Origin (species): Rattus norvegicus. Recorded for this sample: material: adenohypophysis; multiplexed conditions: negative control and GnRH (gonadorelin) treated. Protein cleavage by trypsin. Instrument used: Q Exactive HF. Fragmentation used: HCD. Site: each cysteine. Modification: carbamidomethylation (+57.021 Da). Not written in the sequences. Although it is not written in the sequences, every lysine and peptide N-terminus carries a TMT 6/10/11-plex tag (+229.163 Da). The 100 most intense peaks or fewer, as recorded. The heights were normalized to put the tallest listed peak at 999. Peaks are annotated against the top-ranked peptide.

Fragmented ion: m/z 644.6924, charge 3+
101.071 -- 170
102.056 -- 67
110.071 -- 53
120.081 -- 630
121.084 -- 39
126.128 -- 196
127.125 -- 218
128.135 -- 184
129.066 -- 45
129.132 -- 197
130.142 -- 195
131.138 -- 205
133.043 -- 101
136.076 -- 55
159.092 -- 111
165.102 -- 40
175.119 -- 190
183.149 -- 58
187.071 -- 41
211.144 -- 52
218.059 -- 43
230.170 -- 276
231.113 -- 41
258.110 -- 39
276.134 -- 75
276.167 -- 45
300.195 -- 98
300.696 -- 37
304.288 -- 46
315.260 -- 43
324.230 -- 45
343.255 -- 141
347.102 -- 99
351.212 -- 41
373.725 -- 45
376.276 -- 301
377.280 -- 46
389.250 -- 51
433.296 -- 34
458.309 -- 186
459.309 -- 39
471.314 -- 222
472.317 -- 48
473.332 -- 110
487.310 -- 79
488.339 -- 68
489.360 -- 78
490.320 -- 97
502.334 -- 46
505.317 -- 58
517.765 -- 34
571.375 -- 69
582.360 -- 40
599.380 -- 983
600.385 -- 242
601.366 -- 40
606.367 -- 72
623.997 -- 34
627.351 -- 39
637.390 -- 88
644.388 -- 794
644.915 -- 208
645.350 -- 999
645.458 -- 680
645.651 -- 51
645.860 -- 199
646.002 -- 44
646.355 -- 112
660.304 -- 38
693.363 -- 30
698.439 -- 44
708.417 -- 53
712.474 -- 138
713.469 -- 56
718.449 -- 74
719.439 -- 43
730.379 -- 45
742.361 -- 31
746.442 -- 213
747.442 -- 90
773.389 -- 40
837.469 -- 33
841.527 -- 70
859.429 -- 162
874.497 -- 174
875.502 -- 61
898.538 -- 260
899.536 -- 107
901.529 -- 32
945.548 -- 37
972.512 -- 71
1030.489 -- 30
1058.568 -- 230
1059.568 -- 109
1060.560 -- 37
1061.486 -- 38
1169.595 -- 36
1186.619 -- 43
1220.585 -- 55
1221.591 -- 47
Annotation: 175.12 -> y1, 276.17 -> y2, 389.25 -> y3, 502.33 -> y4, 300.20 -> y5++, 712.47 -> y6, 841.53 -> y7, 898.54 -> y8, 1058.57 -> y9, 1186.62 -> y10, 343.26 -> b1, 471.31 -> b2, 599.38 -> b3, 746.44 -> b4, 874.50 -> b5, 1220.59 -> b8, 582.36 -> y5-NH3, 1169.60 -> y10-NH3, 315.26 -> a1, 571.38 -> a3, 718.45 -> a4, 183.15 -> LP-CO internal, 187.07 -> GE internal, 211.14 -> LP internal, 218.06 -> CG internal, 276.13 -> QF internal, 324.23 -> LPL internal, 347.10 -> CGE internal, 101.07 -> immonium Q, 102.06 -> immonium E, 120.08 -> immonium F, 133.04 -> immonium C(cam), 230.17 -> intact tag, 126.13 -> reporter, 127.13 -> reporter, 128.14 -> reporter, 129.13 -> reporter, 130.14 -> reporter, 131.14 -> reporter, 121.08 -> immonium F 13C, 300.70 -> y5++ 13C, 472.32 -> b2 13C, 600.39 -> b3 13C, 747.44 -> b4 13C, 875.50 -> b5 13C, 899.54 -> y8 13C, 1059.57 -> y9 13C, 1221.59 -> b8 13C
Candidate peptides:
1. LQQFQCGELPLLTR, 99%
Modifications: only the fixed ones
Chemical formula: C83[13C]4H143N22[15N]O24S
Precursor mass error: +2.7 ppm
Intensity explained: 54%
Cleavages seen: 13 of 13
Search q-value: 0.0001
From protein: CST complex subunit CTC1 (Ctc1, A0A8I6AE77)
Species: Rattus norvegicus
Precursor neutral mass: 1931.055 Da
Stretches of unproven order: none